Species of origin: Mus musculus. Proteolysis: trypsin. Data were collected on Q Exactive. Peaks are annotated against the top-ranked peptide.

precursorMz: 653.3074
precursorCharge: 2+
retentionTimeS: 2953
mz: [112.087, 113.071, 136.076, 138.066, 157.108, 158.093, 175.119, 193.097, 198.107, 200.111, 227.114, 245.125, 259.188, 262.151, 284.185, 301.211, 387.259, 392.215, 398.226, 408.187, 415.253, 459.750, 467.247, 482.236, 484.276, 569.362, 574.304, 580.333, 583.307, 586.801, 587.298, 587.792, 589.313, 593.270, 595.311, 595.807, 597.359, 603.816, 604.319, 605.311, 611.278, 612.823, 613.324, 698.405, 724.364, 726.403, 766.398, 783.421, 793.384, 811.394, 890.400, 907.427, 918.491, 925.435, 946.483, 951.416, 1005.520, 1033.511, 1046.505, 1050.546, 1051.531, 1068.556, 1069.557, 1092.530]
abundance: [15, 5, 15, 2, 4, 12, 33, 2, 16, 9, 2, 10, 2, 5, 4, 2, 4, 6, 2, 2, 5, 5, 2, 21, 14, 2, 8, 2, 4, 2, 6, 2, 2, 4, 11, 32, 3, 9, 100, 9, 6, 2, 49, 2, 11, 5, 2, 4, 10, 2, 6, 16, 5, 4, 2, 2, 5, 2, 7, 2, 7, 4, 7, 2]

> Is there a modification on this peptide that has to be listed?
Yes. Modification entry: an iTRAQ 4-plex tag on the N-terminus and phosphorylation on S3.

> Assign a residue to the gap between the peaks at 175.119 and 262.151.
The spacing comes out at 87.032. That corresponds to serine (S), residue mass 87.032.

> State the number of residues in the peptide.
It contains 9 residues.

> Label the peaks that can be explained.
175.12: y1
262.15: y2
482.24: y4
611.28: y5
724.36: y6
301.21: b1
415.25: b2
157.11: y1-18
158.09: y1-17
245.13: y2-17
408.19: y3-17
593.27: y5-18
793.38: y7-98
907.43: y8-98
398.23: b2-17
484.28: b3-98
597.36: b4-98
726.40: b5-98
783.42: b6-98
392.22: b6-98^2+
946.48: b7-98
1033.51: b8-98
387.26: a2
604.32: precursor-98^2+
112.09: Imm-R-17
136.08: Imm-Y

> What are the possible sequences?
[+144.1021]-RNS[+79.9663]LEGYSR 0.99

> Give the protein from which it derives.
Putative RNA-binding protein 15B (Rbm15b, Q6PHZ5), residues 557 to 565.

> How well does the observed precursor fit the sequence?
Taking 653.3071 as the calculated m/z, the error equals +0.5 ppm.

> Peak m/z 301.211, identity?
Peak m/z 301.211 -> b1: the first residue (R), charge 1+.

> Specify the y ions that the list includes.
y1, y2, y4, y5 and y6.